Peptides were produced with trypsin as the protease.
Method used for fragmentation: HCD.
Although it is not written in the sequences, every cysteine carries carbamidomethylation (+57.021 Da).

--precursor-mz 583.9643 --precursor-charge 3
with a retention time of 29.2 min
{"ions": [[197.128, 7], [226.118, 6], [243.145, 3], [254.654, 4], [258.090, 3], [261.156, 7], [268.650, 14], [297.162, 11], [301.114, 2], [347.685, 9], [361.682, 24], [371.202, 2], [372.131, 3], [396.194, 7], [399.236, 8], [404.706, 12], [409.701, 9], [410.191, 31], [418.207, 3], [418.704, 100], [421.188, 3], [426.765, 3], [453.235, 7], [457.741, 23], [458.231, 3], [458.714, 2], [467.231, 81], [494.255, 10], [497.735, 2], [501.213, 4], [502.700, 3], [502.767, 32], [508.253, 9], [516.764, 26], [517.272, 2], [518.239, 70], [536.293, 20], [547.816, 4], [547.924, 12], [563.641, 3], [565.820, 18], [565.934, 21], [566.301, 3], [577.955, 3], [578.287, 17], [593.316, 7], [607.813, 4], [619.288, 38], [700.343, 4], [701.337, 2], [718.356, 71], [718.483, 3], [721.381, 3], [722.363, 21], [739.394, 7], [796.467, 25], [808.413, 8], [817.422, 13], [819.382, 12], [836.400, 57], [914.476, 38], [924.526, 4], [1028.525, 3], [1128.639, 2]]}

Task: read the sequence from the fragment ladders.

The precursor appears at m/z 583.9643 with charge 3+; its neutral mass is 1748.871 Da.

From the C-terminus, the y series, with water plus one proton (19.018) as its origin:
y2 261.156: +242.138 = a gap (could be E + L/I, or K + N, in either order)
y3 421.188: +160.032 = C(+57.02)
y4 518.239: +97.051 = P
y5 619.288: +101.049 = T
y6 718.356: +99.068 = V
y7 817.422: +99.066 = V
y8 914.476: +97.054 = P
y9 1028.525: +114.049 = N
Gap between the last y ion and the whole peptide (MH+): 721.35 = an unread stretch

In the b series, reading runs from the N-terminus and begins at a proton (1.007):
b(n) 399.236: +398.229 = an unread stretch
b(n) 536.293: +137.057 = H
b(n) 593.316: +57.023 = G
b(n) 722.363: +129.047 = a mass that would fit E
b(n) 836.400: +114.037 = N

So far the sequence reads <gap 398.229>HG<gap 129.047>NPVVTPC<gap 242.138>, with masses in place of the unread parts.

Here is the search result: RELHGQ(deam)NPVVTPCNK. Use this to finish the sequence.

398.229: REL, 398.228 by calculation
129.047: Q(deam), 129.043 by calculation
242.138: NK, 242.138 by calculation
Whole peptide: calculated 1748.863 Da, measured 1748.871.

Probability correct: 99%
Fragment ions: internal-PV 197.13; y2-H2O 243.15; internal-PC 258.09; y2 261.16; b4++ 268.65; b5++ 297.16; internal-GQ(deam)N 301.11; b6++ 361.68; internal-PCN 372.13; b3 399.24; b7-H2O++ 409.70; b7-NH3++ 410.19; b7++ 418.70; y3 421.19; y8++ 457.74; b8-NH3++ 458.71; b8++ 467.23; y4-NH3 501.21; b9-NH3++ 508.25; b9++ 516.76; y4 518.24; b4 536.29; b10++ 566.30; precursor-H2O+++ 577.96; precursor-NH3+++ 578.29; b5 593.32; b11-H2O++ 607.81; y5 619.29; y6-H2O 700.34; y6 718.36; b6 722.36; y7 817.42; b7-NH3 819.38; b7 836.40; y8 914.48; y9 1028.53